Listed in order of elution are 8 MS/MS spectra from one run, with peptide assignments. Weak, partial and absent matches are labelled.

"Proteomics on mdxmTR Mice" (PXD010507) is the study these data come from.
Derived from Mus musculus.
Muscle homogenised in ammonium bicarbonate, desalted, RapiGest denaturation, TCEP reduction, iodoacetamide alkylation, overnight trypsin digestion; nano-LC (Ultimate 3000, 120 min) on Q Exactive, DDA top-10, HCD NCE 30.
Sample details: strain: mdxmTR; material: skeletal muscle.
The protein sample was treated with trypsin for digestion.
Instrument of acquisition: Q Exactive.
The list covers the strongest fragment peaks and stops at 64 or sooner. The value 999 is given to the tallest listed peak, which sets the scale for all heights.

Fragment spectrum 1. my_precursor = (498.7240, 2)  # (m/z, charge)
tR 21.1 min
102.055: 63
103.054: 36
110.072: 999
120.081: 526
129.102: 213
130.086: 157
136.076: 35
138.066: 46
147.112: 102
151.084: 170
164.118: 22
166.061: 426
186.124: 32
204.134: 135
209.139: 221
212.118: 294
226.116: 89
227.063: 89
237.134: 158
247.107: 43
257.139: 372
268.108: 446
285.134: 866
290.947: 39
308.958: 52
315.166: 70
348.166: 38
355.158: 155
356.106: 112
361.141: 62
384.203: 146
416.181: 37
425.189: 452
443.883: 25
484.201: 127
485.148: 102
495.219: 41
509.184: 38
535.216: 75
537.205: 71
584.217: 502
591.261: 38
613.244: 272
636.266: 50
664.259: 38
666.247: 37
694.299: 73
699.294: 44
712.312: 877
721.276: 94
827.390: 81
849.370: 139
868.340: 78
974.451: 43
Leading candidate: FHVEEEGK, carrying a sodium ion in place of a proton (+21.982 Da) at an undetermined site
Probability correct: 0.90
Other possibilities: n/a
Peaks accounted for:
102.055: 63 "Imm-E"
103.054: 36 "?"
110.072: 999 "Imm-H"
120.081: 526 "Imm-F"
129.102: 213 "y1-H2O"
130.086: 157 "y1-NH3"
136.076: 35 "?"
138.066: 46 "?"
147.112: 102 "y1"
151.084: 170 "?"
164.118: 22 "?"
166.061: 426 "?"
186.124: 32 "y2-H2O"
204.134: 135 "y2"
209.139: 221 "int(HV-CO)"
212.118: 294 "?"
226.116: 89 "?"
227.063: 89 "?"
237.134: 158 "int(HV)"
247.107: 43 "?"
257.139: 372 "a2"
268.108: 446 "?"
285.134: 866 "b2"
290.947: 39 "?"
308.958: 52 "?"
315.166: 70 "?"
348.166: 38 "?"
355.158: 155 "y3"
356.106: 112 "?"
361.141: 62 "?"
384.203: 146 "b3"
416.181: 37 "y7-H2O(2+)"
425.189: 452 "y7(2+)"
443.883: 25 "?"
484.201: 127 "y4"
485.148: 102 "?"
495.219: 41 "int(HVEE)"
509.184: 38 "int(VEEE(+21.98))"
535.216: 75 "?"
537.205: 71 "?"
584.217: 502 "?"
591.261: 38 "?"
613.244: 272 "y5"
636.266: 50 "?"
664.259: 38 "?"
666.247: 37 "?"
694.299: 73 "y6-H2O"
699.294: 44 "?"
712.312: 877 "y6"
721.276: 94 "?"
827.390: 81 "?"
849.370: 139 "y7"
868.340: 78 "?"
974.451: 43 "?"

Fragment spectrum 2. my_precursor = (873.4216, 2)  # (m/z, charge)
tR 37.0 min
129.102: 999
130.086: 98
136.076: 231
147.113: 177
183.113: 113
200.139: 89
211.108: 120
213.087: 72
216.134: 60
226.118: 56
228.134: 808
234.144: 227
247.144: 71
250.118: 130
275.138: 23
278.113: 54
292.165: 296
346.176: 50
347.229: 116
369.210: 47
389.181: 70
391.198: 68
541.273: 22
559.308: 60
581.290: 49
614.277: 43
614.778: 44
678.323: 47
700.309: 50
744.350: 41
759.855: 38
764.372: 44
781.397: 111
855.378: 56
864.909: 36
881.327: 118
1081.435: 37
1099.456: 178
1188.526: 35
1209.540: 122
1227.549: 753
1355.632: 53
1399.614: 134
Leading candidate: LNYKPQEEYPDLSK, carrying a sodium ion in place of a proton (+21.982 Da) at an undetermined site
Probability correct: 0.90
Other possibilities: n/a
Peaks accounted for:
129.102: 999 "y1-H2O"
130.086: 98 "y1-NH3"
136.076: 231 "Imm-Y"
147.113: 177 "y1"
183.113: 113 "?"
200.139: 89 "a2"
211.108: 120 "b2-NH3"
213.087: 72 "?"
216.134: 60 "y2-H2O"
226.118: 56 "int(PQ)"
228.134: 808 "b2"
234.144: 227 "y2"
247.144: 71 "?"
250.118: 130 "int(NY-CO)"
275.138: 23 "?"
278.113: 54 "int(NY)"
292.165: 296 "int(YK)"
346.176: 50 "?"
347.229: 116 "y3"
369.210: 47 "?"
389.181: 70 "?"
391.198: 68 "b3"
541.273: 22 "?"
559.308: 60 "?"
581.290: 49 "y5"
614.277: 43 "y10(2+)"
614.778: 44 "y10(2+) iso1"
678.323: 47 "y11(2+)"
700.309: 50 "b11(2+)"
744.350: 41 "y6"
759.855: 38 "y12(2+)"
764.372: 44 "?"
781.397: 111 "?"
855.378: 56 "y7-H2O"
864.909: 36 "parent-NH3(2+)"
881.327: 118 "?"
1081.435: 37 "?"
1099.456: 178 "?"
1188.526: 35 "?"
1209.540: 122 "y10-H2O"
1227.549: 753 "y10"
1355.632: 53 "y11"
1399.614: 134 "b11"

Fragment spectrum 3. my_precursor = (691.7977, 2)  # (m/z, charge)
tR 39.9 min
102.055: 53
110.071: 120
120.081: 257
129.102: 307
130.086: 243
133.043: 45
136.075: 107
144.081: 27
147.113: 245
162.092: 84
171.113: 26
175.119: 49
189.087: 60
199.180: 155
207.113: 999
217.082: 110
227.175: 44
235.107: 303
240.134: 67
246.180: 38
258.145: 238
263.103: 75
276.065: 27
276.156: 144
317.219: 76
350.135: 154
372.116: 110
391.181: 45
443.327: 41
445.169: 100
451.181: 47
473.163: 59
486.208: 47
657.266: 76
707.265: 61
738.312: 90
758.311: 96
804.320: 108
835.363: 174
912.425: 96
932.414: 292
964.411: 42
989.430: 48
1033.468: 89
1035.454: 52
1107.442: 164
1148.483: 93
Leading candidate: SFDTPPPPMDEK and a sodium ion in place of a proton (+21.982 Da), position not fixed by the fragments
Probability correct: 0.90
Other possibilities: n/a
Peaks accounted for:
102.055: 53 "Imm-E"
110.071: 120 "?"
120.081: 257 "Imm-F"
129.102: 307 "y1-H2O"
130.086: 243 "y1-NH3"
133.043: 45 "?"
136.075: 107 "?"
144.081: 27 "?"
147.113: 245 "y1"
162.092: 84 "?"
171.113: 26 "?"
175.119: 49 "?"
189.087: 60 "int(DT-CO)"
199.180: 155 "?"
207.113: 999 "a2"
217.082: 110 "int(DT)"
227.175: 44 "?"
235.107: 303 "b2"
240.134: 67 "?"
246.180: 38 "?"
258.145: 238 "y2-H2O"
263.103: 75 "int(FD)"
276.065: 27 "?"
276.156: 144 "y2"
317.219: 76 "?"
350.135: 154 "b3"
372.116: 110 "?"
391.181: 45 "?"
443.327: 41 "?"
445.169: 100 "?"
451.181: 47 "b4"
473.163: 59 "?"
486.208: 47 "?"
657.266: 76 "int(PPPPMD(+21.98))"
707.265: 61 "?"
738.312: 90 "y6"
758.311: 96 "?"
804.320: 108 "?"
835.363: 174 "y7"
912.425: 96 "?"
932.414: 292 "y8"
964.411: 42 "?"
989.430: 48 "?"
1033.468: 89 "y9"
1035.454: 52 "?"
1107.442: 164 "b10"
1148.483: 93 "y10"

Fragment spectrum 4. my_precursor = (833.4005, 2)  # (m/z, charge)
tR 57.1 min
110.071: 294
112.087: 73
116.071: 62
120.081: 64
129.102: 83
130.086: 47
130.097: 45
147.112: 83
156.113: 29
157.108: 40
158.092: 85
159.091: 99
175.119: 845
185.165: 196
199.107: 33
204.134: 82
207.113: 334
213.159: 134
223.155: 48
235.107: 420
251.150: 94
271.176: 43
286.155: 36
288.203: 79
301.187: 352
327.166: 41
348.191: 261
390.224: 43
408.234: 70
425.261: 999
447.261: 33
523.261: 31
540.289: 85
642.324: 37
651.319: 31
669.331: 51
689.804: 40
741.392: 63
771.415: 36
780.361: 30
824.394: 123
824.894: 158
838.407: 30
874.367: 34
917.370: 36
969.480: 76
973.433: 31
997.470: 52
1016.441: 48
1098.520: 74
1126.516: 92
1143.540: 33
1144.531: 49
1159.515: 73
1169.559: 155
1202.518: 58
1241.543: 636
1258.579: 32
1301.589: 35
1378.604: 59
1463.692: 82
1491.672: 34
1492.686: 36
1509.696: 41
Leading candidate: SFLVWVNEEDHLR and a sodium ion in place of a proton (+21.982 Da), position not fixed by the fragments
Probability correct: 0.90
Other possibilities: n/a
Peaks accounted for:
110.071: 294 "Imm-H"
112.087: 73 "Imm-R-NH3"
116.071: 62 "?"
120.081: 64 "Imm-F"
129.102: 83 "?"
130.086: 47 "?"
130.097: 45 "?"
147.112: 83 "?"
156.113: 29 "?"
157.108: 40 "y1-H2O"
158.092: 85 "y1-NH3"
159.091: 99 "Imm-W"
175.119: 845 "y1"
185.165: 196 "int(LV-CO)"
199.107: 33 "?"
204.134: 82 "?"
207.113: 334 "a2"
213.159: 134 "int(LV)"
223.155: 48 "int(HL-CO)"
235.107: 420 "b2"
251.150: 94 "int(HL)"
271.176: 43 "y2-NH3"
286.155: 36 "int(VW)"
288.203: 79 "y2"
301.187: 352 "?"
327.166: 41 "?"
348.191: 261 "b3"
390.224: 43 "?"
408.234: 70 "y3-NH3"
425.261: 999 "y3"
447.261: 33 "b4"
523.261: 31 "y4-NH3"
540.289: 85 "y4"
642.324: 37 "?"
651.319: 31 "y5-H2O"
669.331: 51 "y5"
689.804: 40 "b11(2+)"
741.392: 63 "?"
771.415: 36 "?"
780.361: 30 "?"
824.394: 123 "parent-H2O(2+)"
824.894: 158 "parent-NH3(2+)"
838.407: 30 "?"
874.367: 34 "?"
917.370: 36 "y7-NH3"
969.480: 76 "a8"
973.433: 31 "?"
997.470: 52 "b8"
1016.441: 48 "y8-NH3"
1098.520: 74 "a9"
1126.516: 92 "b9"
1143.540: 33 "?"
1144.531: 49 "?"
1159.515: 73 "?"
1169.559: 155 "?"
1202.518: 58 "y9-NH3"
1241.543: 636 "b10"
1258.579: 32 "?"
1301.589: 35 "y10-NH3"
1378.604: 59 "b11"
1463.692: 82 "?"
1491.672: 34 "?"
1492.686: 36 "?"
1509.696: 41 "?"

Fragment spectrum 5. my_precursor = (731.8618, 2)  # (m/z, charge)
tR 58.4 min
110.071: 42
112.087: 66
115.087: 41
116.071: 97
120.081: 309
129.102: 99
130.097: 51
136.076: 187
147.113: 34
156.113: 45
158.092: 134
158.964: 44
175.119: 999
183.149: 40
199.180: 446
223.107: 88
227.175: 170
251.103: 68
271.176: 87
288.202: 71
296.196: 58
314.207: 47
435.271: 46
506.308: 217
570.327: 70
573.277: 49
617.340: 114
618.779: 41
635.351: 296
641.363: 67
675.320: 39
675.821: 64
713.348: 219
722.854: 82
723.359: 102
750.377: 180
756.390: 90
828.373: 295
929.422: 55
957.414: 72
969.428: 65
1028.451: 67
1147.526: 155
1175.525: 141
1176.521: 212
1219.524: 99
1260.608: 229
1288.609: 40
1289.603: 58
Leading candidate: LLSYVDDEAFIR with a sodium ion in place of a proton (+21.982 Da); the site is not settled
Probability correct: 0.90
Other possibilities: n/a
Peaks accounted for:
110.071: 42 "?"
112.087: 66 "Imm-R-NH3"
115.087: 41 "?"
116.071: 97 "?"
120.081: 309 "Imm-F"
129.102: 99 "?"
130.097: 51 "?"
136.076: 187 "Imm-Y"
147.113: 34 "?"
156.113: 45 "?"
158.092: 134 "y1-NH3"
158.964: 44 "?"
175.119: 999 "y1"
183.149: 40 "?"
199.180: 446 "a2"
223.107: 88 "int(SY-CO)"
227.175: 170 "b2"
251.103: 68 "int(SY)"
271.176: 87 "y2-NH3"
288.202: 71 "y2"
296.196: 58 "b3-H2O"
314.207: 47 "b3"
435.271: 46 "y3"
506.308: 217 "y4"
570.327: 70 "?"
573.277: 49 "?"
617.340: 114 "y5-H2O"
618.779: 41 "y10(2+)"
635.351: 296 "y5"
641.363: 67 "?"
675.320: 39 "y11(2+)"
675.821: 64 "y11(2+) iso1"
713.348: 219 "b6"
722.854: 82 "parent-H2O(2+)"
723.359: 102 "parent-H2O(2+) iso1"
750.377: 180 "y6"
756.390: 90 "?"
828.373: 295 "b7"
929.422: 55 "a8"
957.414: 72 "b8"
969.428: 65 "y8-NH3"
1028.451: 67 "b9"
1147.526: 155 "a10"
1175.525: 141 "b10"
1176.521: 212 "?"
1219.524: 99 "y10-NH3"
1260.608: 229 "a11"
1288.609: 40 "b11"
1289.603: 58 "b11 iso1"

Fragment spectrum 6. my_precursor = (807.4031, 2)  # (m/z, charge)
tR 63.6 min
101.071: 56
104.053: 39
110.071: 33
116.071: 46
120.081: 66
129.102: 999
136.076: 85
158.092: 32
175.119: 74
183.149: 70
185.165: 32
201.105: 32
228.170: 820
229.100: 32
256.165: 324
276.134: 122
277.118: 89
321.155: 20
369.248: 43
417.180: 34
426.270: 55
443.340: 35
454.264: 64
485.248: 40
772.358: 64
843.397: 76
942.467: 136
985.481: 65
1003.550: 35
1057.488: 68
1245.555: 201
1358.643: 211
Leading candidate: (+57.02)-VVIGMDVAASEFYR
Probability correct: 0.70
Other possibilities: n/a
Peaks accounted for:
101.071: 56 "?"
104.053: 39 "Imm-M"
110.071: 33 "?"
116.071: 46 "?"
120.081: 66 "Imm-F"
129.102: 999 "a1"
136.076: 85 "Imm-Y"
158.092: 32 "y1-NH3"
175.119: 74 "y1"
183.149: 70 "?"
185.165: 32 "?"
201.105: 32 "?"
228.170: 820 "a2"
229.100: 32 "?"
256.165: 324 "b2"
276.134: 122 "?"
277.118: 89 "int(EF)"
321.155: 20 "y2-NH3"
369.248: 43 "b3"
417.180: 34 "int(IGMD)"
426.270: 55 "b4"
443.340: 35 "?"
454.264: 64 "?"
485.248: 40 "y3"
772.358: 64 "y6"
843.397: 76 "y7"
942.467: 136 "y8"
985.481: 65 "?"
1003.550: 35 "?"
1057.488: 68 "y9"
1245.555: 201 "y11"
1358.643: 211 "y12"

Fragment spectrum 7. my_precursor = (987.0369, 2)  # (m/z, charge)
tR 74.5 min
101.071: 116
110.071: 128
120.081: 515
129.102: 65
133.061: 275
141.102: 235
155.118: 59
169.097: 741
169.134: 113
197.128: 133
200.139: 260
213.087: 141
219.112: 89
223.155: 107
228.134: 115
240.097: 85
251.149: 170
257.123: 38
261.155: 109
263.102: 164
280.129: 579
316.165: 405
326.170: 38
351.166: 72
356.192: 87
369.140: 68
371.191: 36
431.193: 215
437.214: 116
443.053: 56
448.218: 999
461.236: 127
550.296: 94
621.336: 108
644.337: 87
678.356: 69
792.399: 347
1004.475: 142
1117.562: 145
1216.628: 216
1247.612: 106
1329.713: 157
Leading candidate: HIADLAGNPDLVLPVPAFN
Probability correct: 0.90
Other possibilities: n/a
Peaks accounted for:
101.071: 116 "?"
110.071: 128 "Imm-H"
120.081: 515 "Imm-F"
129.102: 65 "?"
133.061: 275 "y1"
141.102: 235 "int(PA-CO)"
155.118: 59 "?"
169.097: 741 "int(PA)"
169.134: 113 "int(PV-CO)"
197.128: 133 "int(PV)"
200.139: 260 "?"
213.087: 141 "int(PD)"
219.112: 89 "int(AF)"
223.155: 107 "a2"
228.134: 115 "?"
240.097: 85 "?"
251.149: 170 "b2"
257.123: 38 "?"
261.155: 109 "?"
263.102: 164 "y2-NH3"
280.129: 579 "y2"
316.165: 405 "int(PAF)"
326.170: 38 "int(PDL)"
351.166: 72 "y3"
356.192: 87 "int(LAGN)"
369.140: 68 "?"
371.191: 36 "int(ADLA)"
431.193: 215 "y4-NH3"
437.214: 116 "b4"
443.053: 56 "?"
448.218: 999 "y4"
461.236: 127 "?"
550.296: 94 "b5"
621.336: 108 "b6"
644.337: 87 "y6"
678.356: 69 "b7"
792.399: 347 "b8"
1004.475: 142 "b10"
1117.562: 145 "b11"
1216.628: 216 "b12"
1247.612: 106 "?"
1329.713: 157 "b13"

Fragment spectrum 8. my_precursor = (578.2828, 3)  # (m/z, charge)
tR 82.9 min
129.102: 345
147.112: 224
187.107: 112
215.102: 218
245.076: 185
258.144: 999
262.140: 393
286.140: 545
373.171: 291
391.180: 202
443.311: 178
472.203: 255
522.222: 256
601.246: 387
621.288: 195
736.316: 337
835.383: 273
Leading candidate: (+57.02)-DLADELALVDVMEDK
Probability correct: 0.75
Other possibilities: n/a
Peaks accounted for:
129.102: 345 "y1-H2O"
147.112: 224 "y1"
187.107: 112 "int(VD-CO)"
215.102: 218 "int(VD)"
245.076: 185 "int(DE)"
258.144: 999 "a2"
262.140: 393 "y2"
286.140: 545 "b2"
373.171: 291 "y3-H2O"
391.180: 202 "y3"
443.311: 178 "?"
472.203: 255 "b4"
522.222: 256 "y4"
601.246: 387 "b5"
621.288: 195 "y5"
736.316: 337 "y6"
835.383: 273 "y7"